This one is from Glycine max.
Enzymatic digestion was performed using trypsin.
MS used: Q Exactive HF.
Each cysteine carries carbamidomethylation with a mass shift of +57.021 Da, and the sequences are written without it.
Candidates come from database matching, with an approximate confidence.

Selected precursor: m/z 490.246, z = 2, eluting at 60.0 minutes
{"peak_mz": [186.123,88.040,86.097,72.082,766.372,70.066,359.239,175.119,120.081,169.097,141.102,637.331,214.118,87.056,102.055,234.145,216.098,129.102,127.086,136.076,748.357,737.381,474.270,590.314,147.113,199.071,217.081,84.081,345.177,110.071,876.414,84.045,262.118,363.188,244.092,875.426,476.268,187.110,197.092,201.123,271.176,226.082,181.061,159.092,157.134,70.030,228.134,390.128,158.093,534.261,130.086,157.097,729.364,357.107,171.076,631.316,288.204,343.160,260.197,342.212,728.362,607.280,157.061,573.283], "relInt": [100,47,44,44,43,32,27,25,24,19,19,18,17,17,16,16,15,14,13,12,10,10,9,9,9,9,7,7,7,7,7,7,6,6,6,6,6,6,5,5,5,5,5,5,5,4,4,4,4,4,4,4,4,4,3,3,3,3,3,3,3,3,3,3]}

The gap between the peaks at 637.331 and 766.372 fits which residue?
Peak-to-peak difference 129.041; matches glutamate (E), residue mass 129.043.

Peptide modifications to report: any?
No modification to report.

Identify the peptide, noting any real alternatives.
#1 NVEYDALR: almost certain

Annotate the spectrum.
imm V 72.082, imm E-H2O 84.045, imm L/I 86.097, a1 87.056, imm D 88.040, imm E 102.055, imm Y 136.076, y1-NH3 158.093, y1 175.119, a2 186.123, b2-NH3 197.092, b2 214.118, y2-NH3 271.176, y2 288.204, y3-NH3 342.212, b3 343.160, y3 359.239, y4 474.270, y5 637.331, y6-H2O 748.357, y6 766.372